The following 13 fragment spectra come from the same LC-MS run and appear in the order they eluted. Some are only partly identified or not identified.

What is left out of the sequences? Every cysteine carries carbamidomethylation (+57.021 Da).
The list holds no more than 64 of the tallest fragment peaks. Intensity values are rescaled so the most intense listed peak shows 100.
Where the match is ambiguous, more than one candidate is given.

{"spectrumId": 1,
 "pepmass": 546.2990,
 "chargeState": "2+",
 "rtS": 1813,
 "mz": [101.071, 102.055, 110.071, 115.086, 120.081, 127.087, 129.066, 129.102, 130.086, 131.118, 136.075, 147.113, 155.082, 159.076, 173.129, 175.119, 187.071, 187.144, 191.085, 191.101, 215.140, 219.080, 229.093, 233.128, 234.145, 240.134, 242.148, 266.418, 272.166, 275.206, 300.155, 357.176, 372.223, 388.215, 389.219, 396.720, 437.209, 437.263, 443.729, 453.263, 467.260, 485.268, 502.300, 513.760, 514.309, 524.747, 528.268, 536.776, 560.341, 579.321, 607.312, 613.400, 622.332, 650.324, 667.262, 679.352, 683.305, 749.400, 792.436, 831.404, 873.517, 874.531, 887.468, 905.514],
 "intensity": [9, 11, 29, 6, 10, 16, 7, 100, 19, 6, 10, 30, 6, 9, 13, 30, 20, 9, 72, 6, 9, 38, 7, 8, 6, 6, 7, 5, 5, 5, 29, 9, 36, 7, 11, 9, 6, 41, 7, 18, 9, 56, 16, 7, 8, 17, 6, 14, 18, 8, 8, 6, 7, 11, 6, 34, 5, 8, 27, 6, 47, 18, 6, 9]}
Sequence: GEILGHPPGSK, fairly high
Modified residues: none
Precursor error: +5.8 ppm
Protein: fumarate hydratase (AXG93_1660s1030, A0A176VTA3)
Precursor neutral mass: 1090.583 Da
Peptide ends: one end was not made by the enzyme
Order taken from the database: G1-E2, P8-G9
Interpreted peaks:
102.055	Imm-E
110.071	Imm-H
129.102	y1-H2O
130.086	y1-NH3
147.113	y1
159.076	a2
187.071	b2
234.145	y2
300.155	b3
388.215	y4
396.720	y8++
453.263	y9++
467.260	y5-H2O
485.268	y5
579.321	a6
607.312	b6
622.332	y6
679.352	y7
792.436	y8
905.514	y9

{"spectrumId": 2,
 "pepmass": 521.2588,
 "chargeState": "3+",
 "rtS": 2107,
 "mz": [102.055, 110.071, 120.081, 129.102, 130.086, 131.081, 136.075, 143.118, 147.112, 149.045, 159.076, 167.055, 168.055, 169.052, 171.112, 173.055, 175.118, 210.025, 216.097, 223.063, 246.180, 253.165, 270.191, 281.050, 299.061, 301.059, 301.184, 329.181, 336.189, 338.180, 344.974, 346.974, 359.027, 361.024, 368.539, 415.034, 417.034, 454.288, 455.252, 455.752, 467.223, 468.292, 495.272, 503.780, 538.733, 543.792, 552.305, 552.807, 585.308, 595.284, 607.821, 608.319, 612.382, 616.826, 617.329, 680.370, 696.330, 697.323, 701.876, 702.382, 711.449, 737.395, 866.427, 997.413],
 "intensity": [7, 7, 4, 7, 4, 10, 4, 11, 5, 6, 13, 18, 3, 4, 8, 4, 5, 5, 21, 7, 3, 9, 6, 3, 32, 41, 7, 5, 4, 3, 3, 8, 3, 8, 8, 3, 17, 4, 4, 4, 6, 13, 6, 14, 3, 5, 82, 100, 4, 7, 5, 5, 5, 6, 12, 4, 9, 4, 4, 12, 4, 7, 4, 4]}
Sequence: IRPTPN[Deamidated]GETQERY, fairly high
Modified residues: deamidation on N6
Precursor error: +0.9 ppm
Protein: HVA22-like protein (Mp_1g15330, A0AAF6AQF4)
Precursor neutral mass: 1560.755 Da
Order taken from the database: I1-R2, P3-T4, R12-Y13
Interpreted peaks:
102.055	Imm-E
136.075	Imm-Y
175.118	b3-H2O++
253.165	b2-NH3
270.191	b2
338.180	y2
467.223	y3
468.292	b4
538.733	y9-H2O++
595.284	y4
680.370	b6
696.330	y5
737.395	b7
866.427	b8
997.413	y8

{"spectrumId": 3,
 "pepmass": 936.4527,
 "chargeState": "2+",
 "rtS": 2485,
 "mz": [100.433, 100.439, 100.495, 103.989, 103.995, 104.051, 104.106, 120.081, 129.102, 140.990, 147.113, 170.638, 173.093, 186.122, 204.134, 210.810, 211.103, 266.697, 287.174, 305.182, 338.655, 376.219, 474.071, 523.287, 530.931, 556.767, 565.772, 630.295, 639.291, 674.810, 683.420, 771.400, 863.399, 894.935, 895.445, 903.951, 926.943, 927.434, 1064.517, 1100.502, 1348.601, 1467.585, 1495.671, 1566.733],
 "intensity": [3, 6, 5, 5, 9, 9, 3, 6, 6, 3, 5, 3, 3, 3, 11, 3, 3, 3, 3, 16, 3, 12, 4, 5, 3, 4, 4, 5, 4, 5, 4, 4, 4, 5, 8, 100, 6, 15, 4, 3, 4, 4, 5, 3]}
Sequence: RAITEAESGNTM[Oxidation]AFATGK selected as M+1, fairly high
Modified residues: oxidation on M12
Precursor neutral mass: 1870.891 Da (M+1 peak)
Order taken from the database: R1-E7, S8-T11
Interpreted peaks:
104.051	Imm-M
120.081	Imm-F
129.102	y1-H2O
147.113	y1
186.122	y2-H2O
204.134	y2
287.174	y3-H2O
305.182	y3
376.219	y4
523.287	y5
556.767	b11-H2O++
565.772	b11++
639.291	b12++
674.810	b13++
771.400	b7
903.951	precursor-CH4SO++
926.943	precursor-H2O++
927.434	precursor-NH3++
1100.502	y11
1348.601	b13
1495.671	b14

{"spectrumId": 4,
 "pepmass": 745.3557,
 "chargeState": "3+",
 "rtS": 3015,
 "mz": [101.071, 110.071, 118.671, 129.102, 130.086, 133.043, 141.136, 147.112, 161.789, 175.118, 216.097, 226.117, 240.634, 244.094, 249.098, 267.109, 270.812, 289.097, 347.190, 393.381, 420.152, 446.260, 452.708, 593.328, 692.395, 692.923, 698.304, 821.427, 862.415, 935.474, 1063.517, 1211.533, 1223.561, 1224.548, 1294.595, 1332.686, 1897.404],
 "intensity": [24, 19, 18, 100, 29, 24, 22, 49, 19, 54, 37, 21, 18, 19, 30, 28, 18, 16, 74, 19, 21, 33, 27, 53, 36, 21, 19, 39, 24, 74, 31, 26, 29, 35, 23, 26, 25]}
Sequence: EHKDTLSQACQNEVFVAEK selected as M+1, high
Modified residues: only the fixed ones
Protein: Golgi apparatus protein 1 (AXG93_2587s1140, A0A176WQL7)
Precursor neutral mass: 2233.045 Da (M+1 peak)
Order taken from the database: E1-H2, K3-D4, T5-Q8, A17-E18
Interpreted peaks:
101.071	Imm-Q
110.071	Imm-H
129.102	y1-H2O
130.086	y1-NH3
133.043	Imm-C(cam)
147.112	y1
216.097	internal SQ
249.098	b2-H2O
267.109	b2
289.097	internal CQ
347.190	y3
446.260	y4
593.328	y5
692.395	y6
698.304	b12-NH3++
821.427	y7
862.415	y15++
935.474	y8
1063.517	y9
1223.561	y10
1294.595	y11

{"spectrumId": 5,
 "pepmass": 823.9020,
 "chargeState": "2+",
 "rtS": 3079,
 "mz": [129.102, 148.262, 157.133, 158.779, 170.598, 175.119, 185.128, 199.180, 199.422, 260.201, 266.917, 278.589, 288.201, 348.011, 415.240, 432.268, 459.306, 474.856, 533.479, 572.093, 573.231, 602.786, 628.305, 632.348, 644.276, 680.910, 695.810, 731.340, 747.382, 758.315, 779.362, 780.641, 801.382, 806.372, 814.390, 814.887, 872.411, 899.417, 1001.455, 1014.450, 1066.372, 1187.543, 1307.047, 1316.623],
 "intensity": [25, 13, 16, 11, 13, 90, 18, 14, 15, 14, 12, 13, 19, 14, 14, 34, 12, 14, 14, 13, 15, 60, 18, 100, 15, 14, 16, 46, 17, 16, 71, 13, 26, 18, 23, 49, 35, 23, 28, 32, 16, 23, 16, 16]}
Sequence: LAAGEWEAADAETRR selected as M+1, high
Modified residues: none
Precursor neutral mass: 1645.789 Da (M+1 peak)
Order taken from the database: L1-A2, G4-E5, E7-A9, A11-E12, T13-R14
Interpreted peaks:
157.133	a2
175.119	y1
185.128	b2
415.240	y3-NH3
432.268	y3
602.786	y10++
628.305	b6
632.348	y5
695.810	y12++
731.340	y13++
747.382	y6
801.382	y7-NH3
814.390	precursor-H2O++
814.887	precursor-NH3++
872.411	y8-NH3
899.417	b9
1001.455	y9-NH3
1014.450	b10
1187.543	y10-NH3

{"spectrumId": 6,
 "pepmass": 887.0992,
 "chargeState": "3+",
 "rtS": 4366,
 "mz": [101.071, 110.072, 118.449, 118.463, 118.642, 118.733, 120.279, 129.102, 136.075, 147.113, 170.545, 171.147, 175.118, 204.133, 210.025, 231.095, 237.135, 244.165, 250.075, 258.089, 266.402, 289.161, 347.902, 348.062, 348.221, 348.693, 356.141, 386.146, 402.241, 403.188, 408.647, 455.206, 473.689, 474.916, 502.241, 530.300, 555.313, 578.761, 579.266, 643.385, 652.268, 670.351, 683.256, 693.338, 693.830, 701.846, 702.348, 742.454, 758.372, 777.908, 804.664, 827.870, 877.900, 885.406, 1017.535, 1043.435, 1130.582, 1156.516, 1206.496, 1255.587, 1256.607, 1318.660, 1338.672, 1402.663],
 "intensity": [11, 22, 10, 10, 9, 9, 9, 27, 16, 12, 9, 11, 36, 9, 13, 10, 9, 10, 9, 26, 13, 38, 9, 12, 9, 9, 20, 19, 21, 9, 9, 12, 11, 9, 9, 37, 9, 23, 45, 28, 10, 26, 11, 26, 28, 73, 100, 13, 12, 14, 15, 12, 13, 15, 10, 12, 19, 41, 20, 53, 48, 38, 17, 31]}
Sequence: IPEHYSGTVGDVPCQQM[Oxidation]VIQLNR selected as M+2, fairly high
Modified residues: oxidation on M17
Precursor neutral mass: 2658.276 Da (M+2 peak)
Order taken from the database: I1-T8, V9-D11, P13-Q15, Q16-M17
Interpreted peaks:
101.071	Imm-Q
110.072	Imm-H
136.075	Imm-Y
175.118	y1
289.161	y2
386.146	internal PCQ
402.241	y3
530.300	y4
578.761	b11++
579.266	b11++ isotope
643.385	y5
693.338	y11-NH3++
701.846	y11++
702.348	y11++ isotope
742.454	y6
885.406	b8
1017.535	y8
1156.516	b11
1255.587	b12
1402.663	y11

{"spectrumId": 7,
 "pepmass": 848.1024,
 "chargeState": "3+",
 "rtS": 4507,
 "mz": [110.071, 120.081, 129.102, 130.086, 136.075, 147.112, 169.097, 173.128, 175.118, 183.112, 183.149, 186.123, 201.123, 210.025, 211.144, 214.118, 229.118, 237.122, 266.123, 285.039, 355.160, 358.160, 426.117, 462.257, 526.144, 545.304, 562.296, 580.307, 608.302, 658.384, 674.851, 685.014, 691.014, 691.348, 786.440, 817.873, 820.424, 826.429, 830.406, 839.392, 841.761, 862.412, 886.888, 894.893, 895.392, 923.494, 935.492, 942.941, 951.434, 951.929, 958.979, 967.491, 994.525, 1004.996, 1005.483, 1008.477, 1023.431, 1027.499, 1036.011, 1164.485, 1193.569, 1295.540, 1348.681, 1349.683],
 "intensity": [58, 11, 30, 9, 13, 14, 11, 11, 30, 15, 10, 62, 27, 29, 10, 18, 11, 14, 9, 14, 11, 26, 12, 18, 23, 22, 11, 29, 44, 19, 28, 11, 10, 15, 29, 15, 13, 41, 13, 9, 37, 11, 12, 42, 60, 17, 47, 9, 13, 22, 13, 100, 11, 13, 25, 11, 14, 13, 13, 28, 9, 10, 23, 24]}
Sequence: EVELHPLVM[Oxidation]EPEQAHQLGEAIR selected as M+1, high
Modified residues: oxidation on M9
Precursor neutral mass: 2541.285 Da (M+1 peak)
Order taken from the database: E1-V2, P6-L7, V8-E10, P11-Q13, E19-I21
Interpreted peaks:
110.071	Imm-H
175.118	y1
183.149	internal PL-CO
201.123	a2
211.144	internal PL
229.118	b2
266.123	internal HQ
355.160	internal PEQ
358.160	b3
462.257	y8++
545.304	y5
580.307	a5
608.302	b5
658.384	y6
674.851	y12++
786.440	y7
826.429	precursor-CH4SO+++
841.761	precursor-H2O+++
862.412	y15++
923.494	y8
935.492	y17-CH4SO++
958.979	y17-NH3++
967.491	y17++
994.525	y9
1027.499	b18++
1036.011	y18++
1193.569	b10
1348.681	y12
1349.683	y12 isotope

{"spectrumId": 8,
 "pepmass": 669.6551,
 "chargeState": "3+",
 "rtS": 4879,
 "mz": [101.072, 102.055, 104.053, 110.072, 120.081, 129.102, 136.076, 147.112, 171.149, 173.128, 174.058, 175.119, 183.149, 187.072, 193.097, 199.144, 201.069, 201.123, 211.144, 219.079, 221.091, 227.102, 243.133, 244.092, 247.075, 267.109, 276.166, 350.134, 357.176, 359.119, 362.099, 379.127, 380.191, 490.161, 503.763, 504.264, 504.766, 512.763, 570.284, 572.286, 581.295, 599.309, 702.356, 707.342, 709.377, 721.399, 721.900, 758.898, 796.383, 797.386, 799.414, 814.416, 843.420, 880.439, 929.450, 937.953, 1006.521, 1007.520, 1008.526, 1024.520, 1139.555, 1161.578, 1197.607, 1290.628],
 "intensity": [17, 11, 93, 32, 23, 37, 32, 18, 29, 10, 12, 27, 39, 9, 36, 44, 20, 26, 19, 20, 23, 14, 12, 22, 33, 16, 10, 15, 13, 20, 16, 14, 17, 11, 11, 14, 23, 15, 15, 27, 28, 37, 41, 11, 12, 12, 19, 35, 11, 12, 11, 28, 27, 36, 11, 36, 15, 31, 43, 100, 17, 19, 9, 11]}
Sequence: MDDQILEHPQNIFYSR selected as M+1, high
Modified residues: none
Precursor neutral mass: 2005.943 Da (M+1 peak)
Order taken from the database: P9-Q10, N11-I12, F13-S15
Interpreted peaks:
101.072	Imm-Q
102.055	Imm-E
104.053	Imm-M
110.072	Imm-H
120.081	Imm-F
136.076	Imm-Y
175.119	y1
219.079	a2
243.133	internal LE
244.092	internal DQ
247.075	b2
267.109	internal EH
357.176	internal DQI
359.119	internal DDQ
362.099	b3
380.191	internal LEH
490.161	b4
503.763	y8-H2O++
504.264	y8-H2O++ isotope
512.763	y8++
572.286	y4
581.295	y9++
702.356	y11++
758.898	y12++
799.414	y6
814.416	y13-NH3++
880.439	y14++
929.450	y15-NH3++
937.953	y15++
1024.520	y8
1161.578	y9
1290.628	y10

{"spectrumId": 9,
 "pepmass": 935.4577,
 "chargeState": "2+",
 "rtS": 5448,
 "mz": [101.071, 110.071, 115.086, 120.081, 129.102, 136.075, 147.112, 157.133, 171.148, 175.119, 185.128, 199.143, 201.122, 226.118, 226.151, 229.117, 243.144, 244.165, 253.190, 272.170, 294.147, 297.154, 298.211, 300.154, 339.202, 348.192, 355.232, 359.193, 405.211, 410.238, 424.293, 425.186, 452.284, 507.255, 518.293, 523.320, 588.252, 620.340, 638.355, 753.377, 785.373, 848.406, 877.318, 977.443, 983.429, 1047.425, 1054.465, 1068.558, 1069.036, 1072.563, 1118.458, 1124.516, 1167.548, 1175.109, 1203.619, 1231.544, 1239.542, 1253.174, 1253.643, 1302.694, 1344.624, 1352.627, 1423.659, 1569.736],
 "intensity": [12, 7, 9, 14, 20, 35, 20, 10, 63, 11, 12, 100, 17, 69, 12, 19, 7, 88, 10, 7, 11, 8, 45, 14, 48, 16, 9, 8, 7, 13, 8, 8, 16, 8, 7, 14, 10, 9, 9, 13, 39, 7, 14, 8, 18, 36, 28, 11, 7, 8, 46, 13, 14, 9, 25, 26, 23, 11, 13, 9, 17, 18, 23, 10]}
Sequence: EVAPQLIAGICEYMM[Oxidation]K selected as M+1, fairly high; or EVAPQLIAGICEYM[Oxidation]MK selected as M+1, very low
Modified residues: oxidation on M15
Precursor neutral mass: 1868.901 Da (M+1 peak)
Order taken from the database: E1-V2, P4-Q5, G9-I10, C11-E12
Interpreted peaks under the best match:
101.071	Imm-Q
129.102	y1-H2O
136.075	Imm-Y
147.112	y1
201.122	a2
229.117	b2
294.147	y2
297.154	internal APQ
298.211	internal LIA
300.154	b3
339.202	internal PQL
355.232	internal QLI
410.238	internal APQL
425.186	y3
452.284	internal PQLI
507.255	b5-H2O
523.320	internal PQLIA
588.252	y4
620.340	b6-H2O
638.355	b6
753.377	y13-CH4SO++
785.373	y13++
877.318	y6
983.429	y8-CH4SO
1047.425	y8
1054.465	y9-CH4SO
1118.458	y9
1167.548	y10-CH4SO
1231.544	y10
1344.624	y11
1569.736	y13

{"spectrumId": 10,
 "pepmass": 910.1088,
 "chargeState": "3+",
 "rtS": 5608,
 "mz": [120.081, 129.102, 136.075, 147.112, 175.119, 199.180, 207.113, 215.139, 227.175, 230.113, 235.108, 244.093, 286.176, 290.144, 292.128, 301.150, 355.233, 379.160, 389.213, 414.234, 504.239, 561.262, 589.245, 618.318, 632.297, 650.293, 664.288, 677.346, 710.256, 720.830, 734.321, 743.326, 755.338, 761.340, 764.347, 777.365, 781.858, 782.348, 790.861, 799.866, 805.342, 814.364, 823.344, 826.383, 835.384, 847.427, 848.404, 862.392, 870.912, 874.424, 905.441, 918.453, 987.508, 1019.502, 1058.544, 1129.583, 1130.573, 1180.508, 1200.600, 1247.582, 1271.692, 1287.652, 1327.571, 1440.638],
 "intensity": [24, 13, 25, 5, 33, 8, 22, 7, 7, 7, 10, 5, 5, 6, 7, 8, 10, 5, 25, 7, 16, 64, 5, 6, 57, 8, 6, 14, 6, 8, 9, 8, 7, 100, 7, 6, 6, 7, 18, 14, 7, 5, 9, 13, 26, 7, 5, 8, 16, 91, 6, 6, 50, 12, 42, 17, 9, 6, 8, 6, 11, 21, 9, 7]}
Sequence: AYGSSDELKDNFLSAAALLEAGDVDR selected as M+1, high
Modified residues: none
Precursor neutral mass: 2727.305 Da (M+1 peak)
Order taken from the database: A1-Y2, S5-E7, K9-N11
Interpreted peaks:
120.081	Imm-F
136.075	Imm-Y
175.119	y1
199.180	internal LL-CO
207.113	a2
227.175	internal LL
230.113	internal SAA
235.108	b2
244.093	internal AGD
290.144	y2
292.128	b3
301.150	internal SAAA
379.160	b4
389.213	y3
504.239	y4
561.262	y5
632.297	y6
664.288	b12++
710.256	b7
720.830	b13++
743.326	y7-H2O
755.338	b14-H2O++
761.340	y7
764.347	b14++
790.861	b15-H2O++
799.866	b15++
823.344	b8
826.383	b16-H2O++
835.384	b16++
862.392	b17-NH3++
870.912	b17++
874.424	y8
987.508	y9
1058.544	y10
1129.583	y11
1180.508	b11
1287.652	y13
1327.571	b12

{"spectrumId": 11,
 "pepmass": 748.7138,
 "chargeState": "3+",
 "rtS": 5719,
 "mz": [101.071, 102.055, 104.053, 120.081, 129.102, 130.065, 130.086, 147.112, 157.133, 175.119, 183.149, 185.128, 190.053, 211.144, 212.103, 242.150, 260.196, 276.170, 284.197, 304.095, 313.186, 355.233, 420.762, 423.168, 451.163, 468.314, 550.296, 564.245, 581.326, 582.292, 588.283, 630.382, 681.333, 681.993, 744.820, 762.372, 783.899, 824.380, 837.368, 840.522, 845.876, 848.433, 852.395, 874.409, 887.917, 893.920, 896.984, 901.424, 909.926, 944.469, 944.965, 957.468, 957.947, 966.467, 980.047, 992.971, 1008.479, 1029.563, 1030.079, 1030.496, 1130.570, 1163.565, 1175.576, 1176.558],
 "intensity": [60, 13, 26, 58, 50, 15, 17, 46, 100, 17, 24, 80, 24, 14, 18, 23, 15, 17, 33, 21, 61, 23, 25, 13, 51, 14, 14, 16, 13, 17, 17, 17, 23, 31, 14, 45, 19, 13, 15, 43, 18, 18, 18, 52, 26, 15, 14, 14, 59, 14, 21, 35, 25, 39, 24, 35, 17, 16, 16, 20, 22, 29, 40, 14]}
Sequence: ALQLAGAVVPTSFESFEQAIK, carrying a calcium ion in place of two protons (+37.947 Da) at an undetermined site, very low
Precursor neutral mass: 2243.120 Da
Interpreted peaks:
101.071	Imm-Q
102.055	Imm-E
120.081	Imm-F
129.102	y1-H2O
130.086	y1-NH3
147.112	y1
157.133	a2
185.128	b2
242.150	internal LAG
260.196	y2
313.186	b3
355.233	internal LQL
874.409	y16++
901.424	y17-NH3++
909.926	y17++
957.468	y18-H2O++
957.947	y18-NH3++
966.467	y18++
1030.496	y19++

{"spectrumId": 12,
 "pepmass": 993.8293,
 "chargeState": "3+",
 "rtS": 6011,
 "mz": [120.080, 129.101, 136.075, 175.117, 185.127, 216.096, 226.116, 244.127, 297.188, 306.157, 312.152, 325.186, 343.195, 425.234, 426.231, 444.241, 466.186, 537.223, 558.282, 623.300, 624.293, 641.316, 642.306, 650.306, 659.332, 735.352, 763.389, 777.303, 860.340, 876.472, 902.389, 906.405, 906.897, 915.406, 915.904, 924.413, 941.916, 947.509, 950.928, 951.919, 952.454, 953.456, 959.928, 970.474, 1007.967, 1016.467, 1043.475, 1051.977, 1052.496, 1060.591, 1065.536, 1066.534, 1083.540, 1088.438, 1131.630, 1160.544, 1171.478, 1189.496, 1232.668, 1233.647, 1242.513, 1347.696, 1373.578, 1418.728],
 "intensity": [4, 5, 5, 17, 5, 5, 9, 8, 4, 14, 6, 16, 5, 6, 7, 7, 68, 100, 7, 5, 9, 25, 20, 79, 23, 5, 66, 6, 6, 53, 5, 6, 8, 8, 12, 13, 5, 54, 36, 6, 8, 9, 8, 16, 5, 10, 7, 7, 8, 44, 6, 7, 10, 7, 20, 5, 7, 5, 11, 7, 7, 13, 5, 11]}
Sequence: GVSVTNTPDVLTDCTADTALALLLACMR selected as M+1, high
Modified residues: only the fixed ones
Precursor neutral mass: 2978.466 Da (M+1 peak)
Order taken from the database: G1-S3, P8-V10, L11-T15
Interpreted peaks:
129.101	a2
175.117	y1
185.127	internal AL
216.096	internal TN
226.116	b3-H2O
244.127	b3
306.157	y2
312.152	internal PDV
325.186	b4-H2O
343.195	b4
425.234	internal PDVL
426.231	b5-H2O
444.241	b5
466.186	y3
537.223	y4
558.282	b6
641.316	b7-H2O
642.306	b7-NH3
650.306	y5
659.332	b7
763.389	y6
876.472	y7
947.509	y8
953.456	b10-NH3
970.474	b10
1060.591	y9
1066.534	b11-NH3
1131.630	y10
1232.668	y11
1347.696	y12
1418.728	y13

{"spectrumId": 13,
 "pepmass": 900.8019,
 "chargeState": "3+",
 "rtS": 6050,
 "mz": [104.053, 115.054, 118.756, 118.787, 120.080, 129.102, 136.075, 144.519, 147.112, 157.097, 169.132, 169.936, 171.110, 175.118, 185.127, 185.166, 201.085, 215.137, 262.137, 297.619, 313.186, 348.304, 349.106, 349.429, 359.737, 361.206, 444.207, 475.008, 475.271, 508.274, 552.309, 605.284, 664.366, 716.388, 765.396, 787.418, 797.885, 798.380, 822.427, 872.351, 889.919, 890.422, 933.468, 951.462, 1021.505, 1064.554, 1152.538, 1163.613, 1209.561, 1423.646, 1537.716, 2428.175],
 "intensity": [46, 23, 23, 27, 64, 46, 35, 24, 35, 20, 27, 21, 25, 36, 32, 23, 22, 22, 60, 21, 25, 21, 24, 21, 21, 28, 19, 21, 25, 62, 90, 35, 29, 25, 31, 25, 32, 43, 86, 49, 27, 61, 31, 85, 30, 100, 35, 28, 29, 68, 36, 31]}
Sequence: NPLNLPWGEMGVDLVIEGTGVFVDK selected as M+1, high
Modified residues: none
Protein: Glyceraldehyde-3-phosphate dehydrogenase (AXG93_4577s1050, A0A176W4W7)
Precursor neutral mass: 2699.384 Da (M+1 peak)
Order taken from the database: N1-L5, P6-E9, V12-D13, G20-V21
Interpreted peaks:
104.053	Imm-M
120.080	Imm-F
129.102	y1-H2O
147.112	y1
157.097	internal GV
262.137	y2
361.206	y3
508.274	y4
552.309	b5
664.366	y6
765.396	y7
822.427	y8
933.468	y9-H2O
951.462	y9
1021.505	b9
1064.554	y10
1152.538	b10
1163.613	y11
1209.561	b11
1423.646	b13

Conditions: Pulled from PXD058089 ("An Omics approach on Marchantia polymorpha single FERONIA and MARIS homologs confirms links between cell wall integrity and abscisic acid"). Sampled organism(s): Marchantia polymorpha. Experimental condition: run type: fraction series; material: thallus with rhizoids; pooled conditions: Tak-1, Tak-2, Mpfer-1, Mpmri-1; extract: strong cation exchange fractionation; fraction: SCX fraction 8. The peptides result from digestion with trypsin. Acquisition details: instrument Q Exactive Plus, fragmentation HCD.